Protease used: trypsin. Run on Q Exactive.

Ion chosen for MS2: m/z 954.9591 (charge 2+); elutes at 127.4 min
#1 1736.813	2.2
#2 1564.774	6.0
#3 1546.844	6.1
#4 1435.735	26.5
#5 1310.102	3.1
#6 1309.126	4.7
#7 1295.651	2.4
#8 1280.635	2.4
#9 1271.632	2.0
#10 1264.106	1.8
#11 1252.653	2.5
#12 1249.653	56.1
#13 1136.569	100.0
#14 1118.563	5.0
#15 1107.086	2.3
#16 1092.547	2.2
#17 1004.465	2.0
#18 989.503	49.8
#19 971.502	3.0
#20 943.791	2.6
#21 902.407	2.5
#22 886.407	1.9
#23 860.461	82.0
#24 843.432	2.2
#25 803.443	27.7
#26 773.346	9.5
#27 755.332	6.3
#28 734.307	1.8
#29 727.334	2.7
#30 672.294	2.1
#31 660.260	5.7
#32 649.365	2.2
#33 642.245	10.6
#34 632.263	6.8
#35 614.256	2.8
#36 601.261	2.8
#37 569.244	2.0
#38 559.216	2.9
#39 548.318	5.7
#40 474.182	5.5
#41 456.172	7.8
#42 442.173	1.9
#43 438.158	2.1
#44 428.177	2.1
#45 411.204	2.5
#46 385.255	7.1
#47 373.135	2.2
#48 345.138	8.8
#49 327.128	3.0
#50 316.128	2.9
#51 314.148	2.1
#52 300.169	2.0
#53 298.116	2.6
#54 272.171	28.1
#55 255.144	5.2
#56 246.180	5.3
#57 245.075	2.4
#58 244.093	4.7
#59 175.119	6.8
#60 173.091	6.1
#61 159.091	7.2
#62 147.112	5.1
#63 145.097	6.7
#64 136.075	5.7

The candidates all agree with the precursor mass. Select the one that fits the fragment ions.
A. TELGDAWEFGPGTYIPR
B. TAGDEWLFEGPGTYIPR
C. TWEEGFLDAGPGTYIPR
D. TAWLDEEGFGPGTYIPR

The answer is B. Matched ions (b and y): 9 for A, 18 for B, 7 for C and 9 for D.

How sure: 0.99
Fragment annotation:
136.075 → immonium Y
145.097 → a2
159.091 → immonium W
173.091 → b2
175.119 → y1
244.093 → internal AGD
245.075 → internal DE
255.144 → y2-NH3
272.171 → y2
298.116 → internal EW-H2O
300.169 → internal WL
316.128 → internal EW
327.128 → b4-H2O
345.138 → b4
373.135 → internal AGDE
385.255 → y3
456.172 → b5-H2O
474.182 → b5
548.318 → y4
632.263 → a6
642.245 → b6-H2O
649.365 → y5
660.260 → b6
755.332 → b7-H2O
773.346 → b7
803.443 → y7
843.432 → y8-NH3
860.461 → y8
902.407 → b8-H2O
989.503 → y9
1118.563 → y10-H2O
1136.569 → y10
1249.653 → y11
1435.735 → y12
1564.774 → y13
1736.813 → y15